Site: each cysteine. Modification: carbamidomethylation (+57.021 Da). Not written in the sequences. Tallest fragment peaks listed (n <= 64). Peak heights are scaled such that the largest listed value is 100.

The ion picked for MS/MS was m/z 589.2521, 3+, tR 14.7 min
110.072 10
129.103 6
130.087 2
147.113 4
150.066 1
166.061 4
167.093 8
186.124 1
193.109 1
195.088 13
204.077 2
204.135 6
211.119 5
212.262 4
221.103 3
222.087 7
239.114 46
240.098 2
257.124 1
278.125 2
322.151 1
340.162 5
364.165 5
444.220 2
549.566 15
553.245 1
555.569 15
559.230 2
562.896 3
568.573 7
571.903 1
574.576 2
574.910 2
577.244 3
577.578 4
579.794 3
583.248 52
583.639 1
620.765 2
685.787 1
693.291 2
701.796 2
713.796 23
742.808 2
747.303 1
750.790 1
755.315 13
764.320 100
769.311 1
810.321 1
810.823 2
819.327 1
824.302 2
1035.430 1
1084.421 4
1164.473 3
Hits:
1. THTGERPYGCNECGK (high)
Precursor error: +2.1 ppm
Explained intensity: 75%
Bonds covered: 9 of 14
Taxon: Homo sapiens
Peak assignments:
110.072 10 imm(H)
129.103 6 y1-H2O
130.087 2 y1-NH3
147.113 4 y1
150.066 1 none
166.061 4 none
167.093 8 none
186.124 1 y2-H2O
193.109 1 none
195.088 13 none
204.077 2 none
204.135 6 y2
211.119 5 a2
212.262 4 none
221.103 3 b2-H2O
222.087 7 none
239.114 46 b2
240.098 2 none
257.124 1 none
278.125 2 none
322.151 1 b3-H2O
340.162 5 b3
364.165 5 y3
444.220 2 internal TGER
549.566 15 none
553.245 1 none
555.569 15 y14+++
559.230 2 none
562.896 3 none
568.573 7 none
571.903 1 none
574.576 2 none
574.910 2 none
577.244 3 none
577.578 4 none
579.794 3 none
583.248 52 p-H2O+++
583.639 1 none
620.765 2 y10++
685.787 1 none
693.291 2 none
701.796 2 b12++
713.796 23 y12++
742.808 2 none
747.303 1 none
750.790 1 none
755.315 13 y13-H2O++
764.320 100 y13++
769.311 1 none
810.321 1 b14++
810.823 2 b14++ isotope
819.327 1 none
824.302 2 y7
1035.430 1 none
1084.421 4 y9
1164.473 3 none

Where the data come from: Sampled organism(s): Homo sapiens. Conditions of this sample: strain: U2OS; material: cells; method: Q Exactive HF; fraction: F1. Protein digestion was performed with trypsin. Dissociation method: HCD.